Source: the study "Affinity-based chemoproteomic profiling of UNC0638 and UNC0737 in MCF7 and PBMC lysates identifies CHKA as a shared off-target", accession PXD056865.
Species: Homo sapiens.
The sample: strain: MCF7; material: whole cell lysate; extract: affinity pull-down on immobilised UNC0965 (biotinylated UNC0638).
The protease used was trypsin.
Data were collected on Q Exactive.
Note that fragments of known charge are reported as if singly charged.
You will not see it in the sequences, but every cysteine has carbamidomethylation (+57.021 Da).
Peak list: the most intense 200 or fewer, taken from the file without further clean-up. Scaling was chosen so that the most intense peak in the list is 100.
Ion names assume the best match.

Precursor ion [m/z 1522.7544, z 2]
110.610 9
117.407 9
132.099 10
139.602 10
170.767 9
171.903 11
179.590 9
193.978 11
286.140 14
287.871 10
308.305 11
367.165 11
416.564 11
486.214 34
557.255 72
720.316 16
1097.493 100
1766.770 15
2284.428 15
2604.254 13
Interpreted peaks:
b2: 286.140
b4: 486.214
b5: 557.255
b6: 720.316
y9: 1097.493
Ranked matches:
1. (carb)-EIAEAYLGYPVTNAVITVPAYFNDSQR (confidence 40%)
2. something else (confidence 60%)
Neutral mass: 3043.494 Da